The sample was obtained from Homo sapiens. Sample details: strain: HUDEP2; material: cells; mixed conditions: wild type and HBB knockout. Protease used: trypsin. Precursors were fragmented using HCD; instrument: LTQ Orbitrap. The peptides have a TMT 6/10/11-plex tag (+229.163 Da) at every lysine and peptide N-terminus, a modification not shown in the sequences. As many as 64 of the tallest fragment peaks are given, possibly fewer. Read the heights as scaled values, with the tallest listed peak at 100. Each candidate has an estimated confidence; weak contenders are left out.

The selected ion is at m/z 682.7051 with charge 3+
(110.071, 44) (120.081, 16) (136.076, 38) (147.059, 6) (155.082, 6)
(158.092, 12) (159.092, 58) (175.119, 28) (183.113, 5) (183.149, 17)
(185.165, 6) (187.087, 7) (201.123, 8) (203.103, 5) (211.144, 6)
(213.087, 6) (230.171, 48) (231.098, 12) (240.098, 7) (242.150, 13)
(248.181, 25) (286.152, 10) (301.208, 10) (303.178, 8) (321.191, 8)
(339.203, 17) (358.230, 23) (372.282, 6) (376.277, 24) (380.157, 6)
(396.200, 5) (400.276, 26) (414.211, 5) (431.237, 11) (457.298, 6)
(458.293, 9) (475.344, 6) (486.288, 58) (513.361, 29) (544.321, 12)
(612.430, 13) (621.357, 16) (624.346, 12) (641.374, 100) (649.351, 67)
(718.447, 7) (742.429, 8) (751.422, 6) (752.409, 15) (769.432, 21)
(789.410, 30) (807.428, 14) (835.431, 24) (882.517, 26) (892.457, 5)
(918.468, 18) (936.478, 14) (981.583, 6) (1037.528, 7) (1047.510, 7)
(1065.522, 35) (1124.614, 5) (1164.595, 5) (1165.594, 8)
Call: QQYWTEVLQPLQQR 0.99
Precursor mass error: +1.8 ppm
Explained intensity: 70%
Cleavages seen: 13 of 13
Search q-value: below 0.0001
Residues whose order the peaks leave open: none
Explained peaks:
mz,ion
136.076,imm Y
158.092,y1-NH3
159.092,imm W
175.119,y1
183.149,internal PL-CO
203.103,internal TE-CO
211.144,internal PL
213.087,internal TE-H2O
230.171,cleaved tag
231.098,internal TE
242.150,internal LQ
286.152,y2-NH3
303.178,y2
321.191,y5++
339.203,internal LQP
358.230,b1
414.211,y3-NH3
431.237,y3
458.293,a2
486.288,b2
544.321,y4
621.357,a3
624.346,y5-NH3
641.374,y5
649.351,b3
752.409,y6-NH3
769.432,y6
835.431,b4
882.517,y7
918.468,b5-H2O
936.478,b5
981.583,y8
1037.528,a6
1047.510,b6-H2O
1065.522,b6
1164.595,b7